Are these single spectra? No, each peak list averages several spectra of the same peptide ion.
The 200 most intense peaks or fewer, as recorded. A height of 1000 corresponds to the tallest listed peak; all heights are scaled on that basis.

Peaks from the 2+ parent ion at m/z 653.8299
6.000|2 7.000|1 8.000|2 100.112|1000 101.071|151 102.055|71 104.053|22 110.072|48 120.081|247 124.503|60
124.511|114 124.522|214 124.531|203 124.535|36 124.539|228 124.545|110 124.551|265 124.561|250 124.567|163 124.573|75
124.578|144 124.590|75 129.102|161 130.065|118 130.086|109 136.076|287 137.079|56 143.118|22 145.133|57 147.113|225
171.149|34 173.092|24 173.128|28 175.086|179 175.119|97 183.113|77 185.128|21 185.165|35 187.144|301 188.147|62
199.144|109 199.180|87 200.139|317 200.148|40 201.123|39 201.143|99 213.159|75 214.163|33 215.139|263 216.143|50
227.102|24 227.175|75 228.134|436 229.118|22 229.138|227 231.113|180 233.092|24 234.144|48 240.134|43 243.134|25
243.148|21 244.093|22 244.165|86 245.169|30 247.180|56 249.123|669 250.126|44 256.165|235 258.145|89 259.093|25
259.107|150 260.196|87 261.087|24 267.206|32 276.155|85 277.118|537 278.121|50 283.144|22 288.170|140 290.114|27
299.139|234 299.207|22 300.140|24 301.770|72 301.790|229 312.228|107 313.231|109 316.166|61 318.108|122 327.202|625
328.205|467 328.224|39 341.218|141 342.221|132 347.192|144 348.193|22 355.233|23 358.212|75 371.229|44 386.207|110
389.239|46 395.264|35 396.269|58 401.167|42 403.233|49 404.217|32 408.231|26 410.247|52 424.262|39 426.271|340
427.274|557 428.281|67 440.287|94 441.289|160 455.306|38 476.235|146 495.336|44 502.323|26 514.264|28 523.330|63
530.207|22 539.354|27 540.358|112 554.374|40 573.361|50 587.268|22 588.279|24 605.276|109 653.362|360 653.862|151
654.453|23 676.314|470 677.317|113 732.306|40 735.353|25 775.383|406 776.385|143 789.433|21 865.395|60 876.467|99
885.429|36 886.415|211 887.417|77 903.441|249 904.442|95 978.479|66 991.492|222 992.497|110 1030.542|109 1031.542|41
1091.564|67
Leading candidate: EFI[Methyl]QVAEEAEK, 0.99
Mods: methylation on I3
Molecular formula: C58H91N13O21
Monoisotopic mass: 1305.6452 Da
Backbone bonds with an ion: 9 of 10
From protein: Phosphoserine aminotransferase (serC, P23721)
Protein positions: 45-55
Organism: Escherichia coli
Explained peaks: 249.12 is a2, 277.12 is b2, 676.31 is y6, 775.38 is y7, 426.27 is I[Methyl]QVA internal, 903.44 is y8, 120.08 is immonium F, 147.11 is y1, 886.42 is y8-NH3, 129.10 is y1-H2O, 101.07 is immonium Q, 259.11 is b2-H2O, 476.24 is y4, 347.19 is y3, 776.39 is y7+i, 677.32 is y6+i, 386.21 is b3-H2O, 130.09 is y1-NH3, 605.28 is y5, 1030.54 is y9, 904.44 is y8+i, 258.15 is y2-H2O, 276.16 is y2, 887.42 is y8-NH3+i, 102.06 is a1, 278.12 is b2+i, 403.23 is FI[Methyl]Q internal, 250.13 is a2+i, 401.17 is AEEA internal, 1031.54 is y9+i, 885.43 is y8-H2O, 404.22 is b3, 514.26 is b4-H2O, 355.23 is I[Methyl]QV internal, 348.19 is y3+i, 587.27 is y5-H2O

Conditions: In terms of species, the sample is from Escherichia coli. Acquired with HCD fragmentation.